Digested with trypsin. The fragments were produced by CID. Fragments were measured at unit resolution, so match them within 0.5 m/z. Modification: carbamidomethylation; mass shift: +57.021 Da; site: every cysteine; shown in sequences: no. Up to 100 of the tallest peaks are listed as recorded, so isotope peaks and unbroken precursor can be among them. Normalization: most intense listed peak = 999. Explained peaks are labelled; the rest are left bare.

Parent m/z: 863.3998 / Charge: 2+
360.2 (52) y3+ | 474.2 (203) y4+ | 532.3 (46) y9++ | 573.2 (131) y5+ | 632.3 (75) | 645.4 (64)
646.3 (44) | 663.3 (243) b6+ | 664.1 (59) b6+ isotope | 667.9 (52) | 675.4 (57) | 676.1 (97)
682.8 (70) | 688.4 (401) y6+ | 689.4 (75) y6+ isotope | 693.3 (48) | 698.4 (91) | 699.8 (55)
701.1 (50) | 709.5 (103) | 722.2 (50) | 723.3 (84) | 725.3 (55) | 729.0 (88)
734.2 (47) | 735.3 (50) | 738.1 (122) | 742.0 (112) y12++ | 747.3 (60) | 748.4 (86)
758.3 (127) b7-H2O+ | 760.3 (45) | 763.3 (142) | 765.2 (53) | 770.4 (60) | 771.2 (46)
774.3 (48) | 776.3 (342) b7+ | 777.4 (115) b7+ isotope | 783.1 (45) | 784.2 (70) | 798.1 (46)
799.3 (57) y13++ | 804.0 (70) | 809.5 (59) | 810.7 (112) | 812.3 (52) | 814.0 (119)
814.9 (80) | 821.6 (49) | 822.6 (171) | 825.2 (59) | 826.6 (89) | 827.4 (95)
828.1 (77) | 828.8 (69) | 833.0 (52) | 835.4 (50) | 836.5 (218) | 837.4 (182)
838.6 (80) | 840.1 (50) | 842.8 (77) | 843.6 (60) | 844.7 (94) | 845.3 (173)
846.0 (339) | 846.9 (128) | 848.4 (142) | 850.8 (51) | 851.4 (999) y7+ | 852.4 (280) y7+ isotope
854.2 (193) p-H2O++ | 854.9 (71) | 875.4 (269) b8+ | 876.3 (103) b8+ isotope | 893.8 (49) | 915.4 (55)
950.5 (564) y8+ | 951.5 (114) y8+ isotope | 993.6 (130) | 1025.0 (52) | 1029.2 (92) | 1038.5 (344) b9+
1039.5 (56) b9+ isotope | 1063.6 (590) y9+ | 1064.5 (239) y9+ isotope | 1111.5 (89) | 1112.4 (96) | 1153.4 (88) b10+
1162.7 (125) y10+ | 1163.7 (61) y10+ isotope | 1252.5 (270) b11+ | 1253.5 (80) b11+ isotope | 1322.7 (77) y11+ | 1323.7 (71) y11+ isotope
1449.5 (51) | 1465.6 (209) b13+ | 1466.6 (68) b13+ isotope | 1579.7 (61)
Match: GADCCVLVYDVNVNK (99%)
Molecular formula: C72H116N20O25S2
Monoisotopic mass: 1724.7862 Da
Error: -0.7 ppm
Intensity explained: 55%
Bonds covered: 12 of 14
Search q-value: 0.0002
Measured neutral mass: 1724.785 Da
Residues whose order the peaks leave open: G1-A2, N14-K15